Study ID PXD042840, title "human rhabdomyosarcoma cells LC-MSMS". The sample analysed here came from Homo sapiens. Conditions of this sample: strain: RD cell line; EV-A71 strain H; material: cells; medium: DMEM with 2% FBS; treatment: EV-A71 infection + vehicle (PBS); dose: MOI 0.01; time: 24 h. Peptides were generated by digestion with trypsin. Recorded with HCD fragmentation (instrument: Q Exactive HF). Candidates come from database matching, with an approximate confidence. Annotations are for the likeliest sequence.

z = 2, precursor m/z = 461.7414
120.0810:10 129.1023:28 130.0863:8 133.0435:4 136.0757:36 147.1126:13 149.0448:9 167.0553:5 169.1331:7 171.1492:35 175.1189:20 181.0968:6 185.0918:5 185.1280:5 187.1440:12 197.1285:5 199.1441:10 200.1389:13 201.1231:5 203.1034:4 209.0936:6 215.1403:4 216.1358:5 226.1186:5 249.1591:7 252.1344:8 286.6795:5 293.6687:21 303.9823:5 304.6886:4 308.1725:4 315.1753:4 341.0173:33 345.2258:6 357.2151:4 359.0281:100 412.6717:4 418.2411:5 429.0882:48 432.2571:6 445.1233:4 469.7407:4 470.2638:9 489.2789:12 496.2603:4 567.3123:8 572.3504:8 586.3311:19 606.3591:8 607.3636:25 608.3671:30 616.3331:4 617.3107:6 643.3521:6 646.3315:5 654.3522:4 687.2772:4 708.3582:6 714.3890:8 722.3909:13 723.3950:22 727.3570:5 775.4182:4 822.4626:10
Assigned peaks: {"y1": 175.1189, "y3": 345.2258, "y4": 432.2571, "y5": 489.2789, "y6": 586.3311, "y6²⁺": 293.6687, "y7": 643.3521, "y8": 714.3890, "b2": 209.0936, "a2": 181.0968, "a3": 252.1344}
Sequence: (-17.03)-QPAGPGSGIR
Probability correct: 0.99
Modifications: cyclisation to pyroglutamate on the N-terminus; Monoisotopic mass: 921.4668 Da; Matched intensity: 16%; Backbone bonds with an ion: 7 of 9; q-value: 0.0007; Species: Homo sapiens; Observed mass: 921.468 Da